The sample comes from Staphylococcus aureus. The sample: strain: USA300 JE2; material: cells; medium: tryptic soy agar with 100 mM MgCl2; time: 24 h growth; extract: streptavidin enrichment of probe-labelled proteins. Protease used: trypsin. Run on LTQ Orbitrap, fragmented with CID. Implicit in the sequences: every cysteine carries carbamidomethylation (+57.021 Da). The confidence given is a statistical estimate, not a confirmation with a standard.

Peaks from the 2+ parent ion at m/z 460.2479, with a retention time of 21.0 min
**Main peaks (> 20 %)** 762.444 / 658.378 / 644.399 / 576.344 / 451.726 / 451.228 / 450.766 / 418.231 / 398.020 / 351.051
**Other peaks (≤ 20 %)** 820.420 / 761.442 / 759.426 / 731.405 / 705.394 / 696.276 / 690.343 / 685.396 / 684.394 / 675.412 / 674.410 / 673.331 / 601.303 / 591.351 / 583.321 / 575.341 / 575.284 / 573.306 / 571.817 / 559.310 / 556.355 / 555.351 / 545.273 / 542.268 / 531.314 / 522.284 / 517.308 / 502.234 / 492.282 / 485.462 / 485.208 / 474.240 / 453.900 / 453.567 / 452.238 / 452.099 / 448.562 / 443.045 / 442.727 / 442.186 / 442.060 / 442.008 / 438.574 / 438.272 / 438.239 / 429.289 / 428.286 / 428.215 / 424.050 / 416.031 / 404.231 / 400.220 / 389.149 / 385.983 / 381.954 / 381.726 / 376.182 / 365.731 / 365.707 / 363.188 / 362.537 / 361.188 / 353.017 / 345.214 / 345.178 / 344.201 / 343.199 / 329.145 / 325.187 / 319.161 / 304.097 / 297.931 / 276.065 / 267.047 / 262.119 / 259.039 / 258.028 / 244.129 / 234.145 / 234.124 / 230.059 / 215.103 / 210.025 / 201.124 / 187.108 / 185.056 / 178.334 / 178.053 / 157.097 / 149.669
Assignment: VDNVFPTK
Probability: 90%
PTMs: none
Theoretical neutral mass: 918.4811 Da
Mass error: +0.2 ppm
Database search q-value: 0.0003
Precursor neutral mass: 918.481 Da
Peak identities: 345.214: y3 | 492.282: y4 | 591.351: y5 | 705.394: y6 | 820.420: y7 | 215.103: b2 | 329.145: b3 | 428.215: b4 | 575.284: b5 | 187.108: a2 | 400.220: a4